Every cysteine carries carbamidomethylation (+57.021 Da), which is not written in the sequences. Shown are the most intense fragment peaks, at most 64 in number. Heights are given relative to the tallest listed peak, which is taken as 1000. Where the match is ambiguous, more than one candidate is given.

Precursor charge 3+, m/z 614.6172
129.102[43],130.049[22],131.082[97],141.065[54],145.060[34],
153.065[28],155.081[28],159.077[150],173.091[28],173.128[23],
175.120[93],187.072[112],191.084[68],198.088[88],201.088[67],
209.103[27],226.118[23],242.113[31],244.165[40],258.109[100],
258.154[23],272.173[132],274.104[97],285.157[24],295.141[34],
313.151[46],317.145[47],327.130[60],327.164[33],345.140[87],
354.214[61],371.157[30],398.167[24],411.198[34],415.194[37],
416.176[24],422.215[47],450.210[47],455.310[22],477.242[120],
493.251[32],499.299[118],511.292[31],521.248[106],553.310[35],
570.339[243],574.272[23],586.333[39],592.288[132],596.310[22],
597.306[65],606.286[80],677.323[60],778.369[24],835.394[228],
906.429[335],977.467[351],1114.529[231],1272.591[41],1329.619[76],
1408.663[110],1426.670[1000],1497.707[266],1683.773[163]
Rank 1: ASGEAPGSAHAAGTAEGGTSR [0.99]
Theoretical neutral mass: 1840.8300 Da
Bonds covered: 14 of 20
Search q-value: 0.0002
Source protein: Secreted protein (SRIMR7_27295, A0ABY3Z8Q6)
Observed mass: 1840.830 Da
Residues the ladder does not order: A1-S2, G3-E4, S8-A9, G17-S20
Fragment annotation:
131.08: a2+
141.07: b2-H2O+
145.06: internal SG
155.08: internal PG
159.08: b2+
173.09: internal TA
175.12: y1+
187.07: internal GE
198.09: b3-H2O+
201.09: internal EA
209.10: internal AH
226.12: internal APG
242.11: internal PGS
258.11: internal GEA
274.10: internal SGE
313.15: internal APGS
317.15: a4+
327.13: b4-H2O+
345.14: b4+
398.17: b5-H2O+
416.18: b5+
450.21: internal PGSAH
477.24: y5+
521.25: internal PGSAHA
606.29: y6+
677.32: y7+
778.37: y8+
835.39: y9+
906.43: y10+
977.47: y11+
1114.53: y12+
1272.59: y14+
1329.62: y15+
1408.66: y16-H2O+
1426.67: y16+
1497.71: y17+
1683.77: y19+

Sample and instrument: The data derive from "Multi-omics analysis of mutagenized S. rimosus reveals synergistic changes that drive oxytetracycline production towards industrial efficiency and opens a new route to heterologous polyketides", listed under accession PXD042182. The sample analysed here came from Streptomyces rimosus subsp. rimosus. Experimental condition: material: cells. Peptides were generated by digestion with trypsin. Spectra from Q Exactive HF. Peaks come from MaxQuant's processed lists, in which most multiply charged fragments are given as 1+.